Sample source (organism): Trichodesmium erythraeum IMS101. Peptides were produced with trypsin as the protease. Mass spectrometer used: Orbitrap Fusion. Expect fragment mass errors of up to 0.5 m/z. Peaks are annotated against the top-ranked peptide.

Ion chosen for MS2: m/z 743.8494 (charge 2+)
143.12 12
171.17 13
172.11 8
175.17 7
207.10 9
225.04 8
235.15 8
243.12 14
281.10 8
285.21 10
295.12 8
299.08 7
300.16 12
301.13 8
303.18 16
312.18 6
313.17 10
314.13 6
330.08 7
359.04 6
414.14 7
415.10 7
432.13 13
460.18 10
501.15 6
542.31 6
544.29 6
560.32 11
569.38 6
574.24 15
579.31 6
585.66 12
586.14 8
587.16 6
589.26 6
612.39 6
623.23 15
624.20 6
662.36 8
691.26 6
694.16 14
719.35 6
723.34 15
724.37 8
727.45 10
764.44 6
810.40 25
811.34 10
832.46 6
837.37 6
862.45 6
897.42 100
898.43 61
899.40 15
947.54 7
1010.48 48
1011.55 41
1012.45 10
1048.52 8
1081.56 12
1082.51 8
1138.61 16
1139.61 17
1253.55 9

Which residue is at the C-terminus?
R = arginine.

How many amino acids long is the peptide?
13 amino acid residues.

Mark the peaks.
{"175.17": "y1", "303.18": "y2", "432.13": "y3", "560.32": "y4", "723.34": "y5", "810.40": "y6", "897.42": "y7", "1010.48": "y8", "1081.56": "y9", "1138.61": "y10", "235.15": "b2", "764.44": "b8", "285.21": "y2-H2O", "414.14": "y3-H2O", "542.31": "y4-H2O", "460.18": "b5-NH3", "207.10": "a2", "724.37": "y5 isotope", "811.34": "y6 isotope", "898.43": "y7 isotope", "1082.51": "y9 isotope"}

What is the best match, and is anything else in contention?
FSNGAISSYQEQR (0.99)

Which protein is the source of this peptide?
Deoxyribodipyrimidine photo-lyase (Tery_1113, Q116U8), residues 219 to 231.

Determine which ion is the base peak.
The peak at m/z 897.42 is the ion y7, which here means the last 7 residues (SSYQEQR), charge 1+.

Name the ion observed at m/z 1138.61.
Peak at m/z 1138.61, assigned y10: the last 10 residues (GAISSYQEQR), charge 1+.

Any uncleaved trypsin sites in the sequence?
Missed cleavages: none.